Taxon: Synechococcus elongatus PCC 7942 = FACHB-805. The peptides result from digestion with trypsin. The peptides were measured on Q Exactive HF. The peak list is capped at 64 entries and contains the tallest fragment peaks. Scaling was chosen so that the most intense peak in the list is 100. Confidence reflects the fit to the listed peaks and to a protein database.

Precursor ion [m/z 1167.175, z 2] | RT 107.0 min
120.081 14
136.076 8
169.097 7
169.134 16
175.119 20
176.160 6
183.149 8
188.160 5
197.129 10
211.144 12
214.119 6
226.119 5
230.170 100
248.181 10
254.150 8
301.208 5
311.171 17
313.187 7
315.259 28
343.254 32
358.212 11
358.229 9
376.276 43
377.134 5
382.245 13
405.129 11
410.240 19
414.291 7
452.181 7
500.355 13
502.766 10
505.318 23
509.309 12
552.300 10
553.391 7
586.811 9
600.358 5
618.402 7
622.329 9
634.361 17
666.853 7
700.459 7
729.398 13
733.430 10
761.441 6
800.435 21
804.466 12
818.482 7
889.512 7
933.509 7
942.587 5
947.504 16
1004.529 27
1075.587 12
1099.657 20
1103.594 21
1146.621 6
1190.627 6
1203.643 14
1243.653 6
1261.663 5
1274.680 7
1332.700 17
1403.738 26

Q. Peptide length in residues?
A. It has 16 residues.

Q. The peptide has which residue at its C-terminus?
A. K = lysine.

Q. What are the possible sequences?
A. [+229.1629]-IPLFLEYEPLAAELEK[+229.1629] (0.99)

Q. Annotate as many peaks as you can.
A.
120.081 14 F immonium
136.076 8 Y immonium
169.097 7 ?
169.134 16 ?
175.119 20 ?
176.160 6 ?
183.149 8 ?
188.160 5 ?
197.129 10 ?
211.144 12 ?
214.119 6 ?
226.119 5 ?
230.170 100 intact tag
248.181 10 ?
254.150 8 ?
301.208 5 ?
311.171 17 ?
313.187 7 ?
315.259 28 a1
343.254 32 b1
358.212 11 internal PLF
358.229 9 ?
376.276 43 y1
377.134 5 ?
382.245 13 ?
405.129 11 ?
410.240 19 ?
414.291 7 ?
452.181 7 ?
500.355 13 ?
502.766 10 ?
505.318 23 y2
509.309 12 ?
552.300 10 ?
553.391 7 b3
586.811 9 ?
600.358 5 ?
618.402 7 y3
622.329 9 ?
634.361 17 ?
666.853 7 ?
700.459 7 b4
729.398 13 ?
733.430 10 ?
761.441 6 ?
800.435 21 ?
804.466 12 ?
818.482 7 y5
889.512 7 y6
933.509 7 ?
942.587 5 b6
947.504 16 ?
1004.529 27 ?
1075.587 12 ?
1099.657 20 y8
1103.594 21 ?
1146.621 6 ?
1190.627 6 ?
1203.643 14 ?
1243.653 6 ?
1261.663 5 ?
1274.680 7 ?
1332.700 17 ?
1403.738 26 ?
Probable co-eluting peptide: [+229.1629]-QIEEAFGVSAAAPVGGVVVAAAAGAAAEAVEEK[+229.1629]/3 at m/z 1166.63, with 600.358 = b3, 634.361 = y3, 729.398 = b4, 733.430 = y4, 800.435 = b5, 804.466 = y5, 933.509 = y6, 947.504 = b6, 1004.529 = b7, 1075.587 = y8, 1103.594 = b8, 1146.621 = y9, 1190.627 = b9, 1203.643 = y10, 1261.663 = b10, 1274.680 = y11, 1332.700 = b11, 1403.738 = b12